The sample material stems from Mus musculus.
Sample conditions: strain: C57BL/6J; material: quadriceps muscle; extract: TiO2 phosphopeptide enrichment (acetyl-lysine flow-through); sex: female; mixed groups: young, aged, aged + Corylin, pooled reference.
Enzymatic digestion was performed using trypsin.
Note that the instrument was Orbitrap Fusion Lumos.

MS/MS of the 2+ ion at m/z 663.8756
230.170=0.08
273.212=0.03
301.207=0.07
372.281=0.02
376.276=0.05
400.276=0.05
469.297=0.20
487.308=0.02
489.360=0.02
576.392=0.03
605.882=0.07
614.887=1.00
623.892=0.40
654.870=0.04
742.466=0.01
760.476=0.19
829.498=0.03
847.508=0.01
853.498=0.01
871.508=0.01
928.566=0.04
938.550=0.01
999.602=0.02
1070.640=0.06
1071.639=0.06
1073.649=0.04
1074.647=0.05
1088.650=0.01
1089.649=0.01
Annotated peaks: {"precursor-H3PO4++": 614.887, "b3-H3PO4": 469.297, "y5": 760.476, "intact tag": 230.170, "b1": 301.207, "y1": 376.276, "b2": 400.276, "precursor-H2O++": 654.870, "y7-H3PO4": 928.566, "y6-H3PO4": 829.498, "a1": 273.212, "y3": 576.392, "a2": 372.281, "y2": 489.360, "y5-H2O": 742.466, "b7-H3PO4": 853.498}
ID: [TMT6plex]-AVS[Phospho]PSSLK[TMT6plex]
ID confidence: 98%
Modifications: a TMT 6/10/11-plex tag on the N-terminus, phosphorylation on S3 and a TMT 6/10/11-plex tag on K8
Chemical formula: C50[13C]8H102N11[15N]2O19P
Calculated monoisotopic mass: 1325.7362 Da
Intensity explained: 70%
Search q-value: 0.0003
Protein match: Microtubule-associated protein (Map4, A0A0G2JFH2)
Location: 264-271
Protein's organism: Mus musculus
Measured neutral mass: 1325.737 Da